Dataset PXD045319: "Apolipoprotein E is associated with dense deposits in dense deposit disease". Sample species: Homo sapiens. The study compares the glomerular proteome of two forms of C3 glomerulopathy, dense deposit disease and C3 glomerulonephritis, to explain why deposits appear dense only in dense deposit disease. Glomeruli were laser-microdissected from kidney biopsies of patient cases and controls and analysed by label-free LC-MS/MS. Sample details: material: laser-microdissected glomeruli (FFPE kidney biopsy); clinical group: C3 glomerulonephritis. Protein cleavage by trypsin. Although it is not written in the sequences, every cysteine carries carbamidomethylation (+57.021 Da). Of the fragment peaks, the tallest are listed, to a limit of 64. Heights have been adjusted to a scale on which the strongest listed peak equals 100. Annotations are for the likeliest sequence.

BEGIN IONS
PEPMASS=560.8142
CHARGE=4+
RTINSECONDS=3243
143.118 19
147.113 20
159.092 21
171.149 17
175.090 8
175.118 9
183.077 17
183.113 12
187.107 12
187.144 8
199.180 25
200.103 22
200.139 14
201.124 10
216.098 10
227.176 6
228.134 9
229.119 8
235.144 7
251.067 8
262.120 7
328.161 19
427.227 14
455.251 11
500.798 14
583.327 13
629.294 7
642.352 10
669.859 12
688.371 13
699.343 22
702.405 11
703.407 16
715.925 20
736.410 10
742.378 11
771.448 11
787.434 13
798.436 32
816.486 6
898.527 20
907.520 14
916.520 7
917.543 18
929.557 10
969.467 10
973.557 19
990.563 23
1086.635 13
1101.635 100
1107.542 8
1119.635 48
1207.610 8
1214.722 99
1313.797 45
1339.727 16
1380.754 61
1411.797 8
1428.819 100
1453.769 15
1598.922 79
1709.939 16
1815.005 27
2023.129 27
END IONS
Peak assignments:
m/z 1428.819: y13
m/z 1101.635: y10
m/z 1214.722: y11
m/z 1598.922: y15
m/z 1313.797: y12
m/z 2023.129: y19-H2O
m/z 699.343: b7
m/z 200.103: b2
m/z 147.113: y1
m/z 328.161: b3
m/z 183.077: b2-NH3
m/z 1709.939: y16-NH3
m/z 200.139: int QV-CO
m/z 907.520: y17(2+)
m/z 427.227: b4
m/z 500.798: y9(2+)
m/z 688.371: y6
m/z 787.434: y7
m/z 187.107: int VS
m/z 771.448: y14(2+)
m/z 216.098: int SQ
m/z 201.124: int LD-CO
m/z 929.557: y8
m/z 228.134: int QV
m/z 229.119: int LD
m/z 1411.797: y13-NH3
Peptide call: AQQVSQGLDVLTAK(me)VENAARK
Certainty: 0.90
Modified residues: methylation on K14 | Elemental formula: C95H166N30O32 | Theoretical neutral mass: 2239.2284 Da | Error: -0.3 ppm | Bonds covered: 14 of 20 | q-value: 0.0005 | Protein: Vinculin (VCL, P18206) | Residues: 353-373 | Protein's organism: Homo sapiens | Measured neutral mass: 2239.228 Da | Order not fixed by the main ion series: A1-Q2, S5-Q6, E16-R20